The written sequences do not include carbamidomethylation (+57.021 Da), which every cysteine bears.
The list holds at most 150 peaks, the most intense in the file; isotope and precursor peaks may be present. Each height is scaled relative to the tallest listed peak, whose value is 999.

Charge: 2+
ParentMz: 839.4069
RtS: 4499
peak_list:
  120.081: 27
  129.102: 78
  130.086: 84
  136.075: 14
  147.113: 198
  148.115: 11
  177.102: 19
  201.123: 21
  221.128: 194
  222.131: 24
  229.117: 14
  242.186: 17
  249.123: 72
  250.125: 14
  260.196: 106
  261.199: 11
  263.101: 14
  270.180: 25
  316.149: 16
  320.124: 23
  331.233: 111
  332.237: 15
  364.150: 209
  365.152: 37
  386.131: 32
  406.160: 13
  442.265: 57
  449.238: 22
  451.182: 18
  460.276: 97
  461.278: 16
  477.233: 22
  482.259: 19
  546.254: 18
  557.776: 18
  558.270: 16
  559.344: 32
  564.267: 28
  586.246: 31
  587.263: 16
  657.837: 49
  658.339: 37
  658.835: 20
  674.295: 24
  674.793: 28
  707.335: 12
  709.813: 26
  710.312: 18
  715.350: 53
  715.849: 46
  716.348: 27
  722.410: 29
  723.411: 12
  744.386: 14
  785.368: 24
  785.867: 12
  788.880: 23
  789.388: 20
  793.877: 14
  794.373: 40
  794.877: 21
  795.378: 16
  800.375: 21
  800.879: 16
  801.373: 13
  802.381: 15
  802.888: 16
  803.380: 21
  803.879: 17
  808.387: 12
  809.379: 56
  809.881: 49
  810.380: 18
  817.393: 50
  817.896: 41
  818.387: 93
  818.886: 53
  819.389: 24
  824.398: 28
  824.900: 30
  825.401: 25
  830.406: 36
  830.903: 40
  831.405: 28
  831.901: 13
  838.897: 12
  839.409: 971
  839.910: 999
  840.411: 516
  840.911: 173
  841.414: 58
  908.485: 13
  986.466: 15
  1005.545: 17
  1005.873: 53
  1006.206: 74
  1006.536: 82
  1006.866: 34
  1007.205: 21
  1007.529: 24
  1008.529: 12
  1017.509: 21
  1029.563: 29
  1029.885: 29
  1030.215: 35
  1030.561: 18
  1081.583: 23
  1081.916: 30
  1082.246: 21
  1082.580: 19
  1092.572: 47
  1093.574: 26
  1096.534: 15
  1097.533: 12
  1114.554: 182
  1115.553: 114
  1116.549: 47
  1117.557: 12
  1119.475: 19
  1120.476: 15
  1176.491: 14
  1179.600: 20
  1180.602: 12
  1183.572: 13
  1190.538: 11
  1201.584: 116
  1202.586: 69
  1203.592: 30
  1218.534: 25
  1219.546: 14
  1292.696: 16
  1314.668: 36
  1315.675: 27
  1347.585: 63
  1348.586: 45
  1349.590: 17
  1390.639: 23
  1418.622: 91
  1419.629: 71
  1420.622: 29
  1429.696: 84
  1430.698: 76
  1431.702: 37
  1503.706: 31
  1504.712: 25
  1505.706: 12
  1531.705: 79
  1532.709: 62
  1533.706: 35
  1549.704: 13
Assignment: not identified

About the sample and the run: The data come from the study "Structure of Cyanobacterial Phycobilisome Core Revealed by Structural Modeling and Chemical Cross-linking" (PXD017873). This sample is of Synechocystis sp. PCC 6803 substr. GT-S origin. Sample details: treatment: BS3 chemical cross-linking. Digestion protease: trypsin. Recorded on Q Exactive HF.